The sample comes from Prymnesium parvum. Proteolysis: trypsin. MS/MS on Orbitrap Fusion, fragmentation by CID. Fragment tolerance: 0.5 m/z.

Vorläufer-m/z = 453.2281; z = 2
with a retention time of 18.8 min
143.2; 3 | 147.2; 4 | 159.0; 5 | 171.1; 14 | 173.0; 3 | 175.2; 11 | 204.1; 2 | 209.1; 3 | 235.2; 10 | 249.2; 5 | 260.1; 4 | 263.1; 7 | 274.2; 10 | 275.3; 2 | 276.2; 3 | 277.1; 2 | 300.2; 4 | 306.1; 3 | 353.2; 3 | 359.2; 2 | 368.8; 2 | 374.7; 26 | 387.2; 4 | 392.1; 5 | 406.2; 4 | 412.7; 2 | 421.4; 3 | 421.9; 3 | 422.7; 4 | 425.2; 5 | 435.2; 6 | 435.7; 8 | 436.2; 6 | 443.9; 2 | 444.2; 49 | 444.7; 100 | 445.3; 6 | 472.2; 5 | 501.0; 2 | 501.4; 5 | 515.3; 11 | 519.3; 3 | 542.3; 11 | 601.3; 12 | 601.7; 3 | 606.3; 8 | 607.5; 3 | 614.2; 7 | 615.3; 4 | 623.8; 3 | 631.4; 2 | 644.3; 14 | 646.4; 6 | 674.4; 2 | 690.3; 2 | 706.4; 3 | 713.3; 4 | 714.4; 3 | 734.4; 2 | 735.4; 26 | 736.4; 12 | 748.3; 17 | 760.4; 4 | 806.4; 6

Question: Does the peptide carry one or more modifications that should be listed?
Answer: No, there is none to report.

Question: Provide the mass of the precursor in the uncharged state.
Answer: Multiplying (m/z − 1.00728) by 2 gives a neutral mass of 904.442 Da.

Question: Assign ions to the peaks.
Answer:
y1 +K	147.2
y2 +G	204.1
y4 +SD	406.2
y5 +L	519.3
y6 +S	606.3
y7 +E	735.4
y8 +A	806.4
b2 +VA	171.1
b3 +E	300.2
b4 +S	387.2
a2	143.2
parent-H2O^2	444.7
y6 isotope	607.5
y7 isotope	736.4

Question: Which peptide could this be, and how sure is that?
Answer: VAESLSDGK (almost certain)

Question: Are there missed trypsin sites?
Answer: None were missed.

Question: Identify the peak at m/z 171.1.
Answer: The ion observed at m/z 171.1 is b2. It represents the first 2 residues (VA), charge 1+.

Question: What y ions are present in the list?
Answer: y1, y2, y4, y5, y6, y7 and y8.